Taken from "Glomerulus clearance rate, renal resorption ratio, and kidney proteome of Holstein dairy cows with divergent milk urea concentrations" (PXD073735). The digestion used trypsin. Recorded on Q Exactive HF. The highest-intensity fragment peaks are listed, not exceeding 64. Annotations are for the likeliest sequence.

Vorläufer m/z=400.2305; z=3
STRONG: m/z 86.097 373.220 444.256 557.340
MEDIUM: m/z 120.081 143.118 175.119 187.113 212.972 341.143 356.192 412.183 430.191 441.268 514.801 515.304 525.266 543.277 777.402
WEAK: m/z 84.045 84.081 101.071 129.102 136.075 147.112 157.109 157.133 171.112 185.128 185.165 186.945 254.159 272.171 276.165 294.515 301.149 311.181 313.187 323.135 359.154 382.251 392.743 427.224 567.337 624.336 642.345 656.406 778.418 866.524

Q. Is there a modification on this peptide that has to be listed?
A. Modifications to report: none.

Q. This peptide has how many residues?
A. 11 residues in total.

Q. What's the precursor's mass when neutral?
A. The value is 1197.670 Da, the product of (m/z − 1.00728) and 3.

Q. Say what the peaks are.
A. 175.119 is y(1); 276.165 is y(2); 373.220 is y(3); 187.113 is y(3)++; 444.256 is y(4); 557.340 is y(5); 656.406 is y(6); 359.154 is b(3); 430.191 is b(4); 543.277 is b(5); 642.345 is b(6); 157.109 is y(1)-H2O; 356.192 is y(3)-NH3; 341.143 is b(3)-H2O; 412.183 is b(4)-H2O; 525.266 is b(5)-H2O; 624.336 is b(6)-H2O; 157.133 is internal AL-CO; 185.128 is internal AL; 301.149 is internal TQA; 313.187 is internal QAL; 84.045 is immonium E-H2O; 86.097 is immonium L/I; 101.071 is immonium Q

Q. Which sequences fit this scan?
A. ETQALVLAPTR
Confidence: 0.99
Lower-ranked matches: none

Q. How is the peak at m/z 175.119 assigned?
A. What appears at m/z 175.119 is y(1), namely the last residue (R), charge 1+.